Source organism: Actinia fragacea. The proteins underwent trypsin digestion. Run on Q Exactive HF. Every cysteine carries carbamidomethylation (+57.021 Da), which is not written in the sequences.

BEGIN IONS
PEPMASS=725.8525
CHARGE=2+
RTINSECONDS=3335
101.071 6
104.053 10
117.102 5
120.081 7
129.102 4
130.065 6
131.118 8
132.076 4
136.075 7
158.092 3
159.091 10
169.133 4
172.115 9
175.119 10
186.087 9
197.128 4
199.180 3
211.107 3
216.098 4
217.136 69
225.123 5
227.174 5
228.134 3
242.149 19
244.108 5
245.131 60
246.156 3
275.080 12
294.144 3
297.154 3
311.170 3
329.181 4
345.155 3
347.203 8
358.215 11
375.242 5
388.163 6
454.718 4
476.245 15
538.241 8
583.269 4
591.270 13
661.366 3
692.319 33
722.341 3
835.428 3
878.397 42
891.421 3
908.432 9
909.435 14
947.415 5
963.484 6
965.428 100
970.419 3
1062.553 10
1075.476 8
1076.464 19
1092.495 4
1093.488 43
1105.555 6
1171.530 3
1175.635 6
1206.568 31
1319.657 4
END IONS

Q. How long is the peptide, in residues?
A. Number of residues: 12.

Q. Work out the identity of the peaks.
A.
mz,ion
101.07,imm(Q)
104.05,imm(M)
158.09,y1-NH3
159.09,imm(W)
175.12,y1
199.18,internal LL-CO
216.10,internal QS
217.14,a2
227.17,internal LL
242.15,internal LQ
245.13,b2
246.16,y2
311.17,internal LQS-H2O
329.18,internal LQS
347.20,y3
358.22,b3
476.25,y4
538.24,y9-H2O^2
591.27,y5
692.32,y6
878.40,y7
947.42,y8-H2O
965.43,y8
1075.48,y9-H2O
1076.46,y9-NH3
1093.49,y9
1206.57,y10
1319.66,y11

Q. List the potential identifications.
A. MLLQSWTDETAR (confidence 99%)
Probable second peptide in the scan: NCIVQIDSTPFR/2 at m/z 725.36, with b2 275.08, b3 388.16, y6 722.34, y7 835.43, y8 963.48, y9 1062.55, y10 1175.64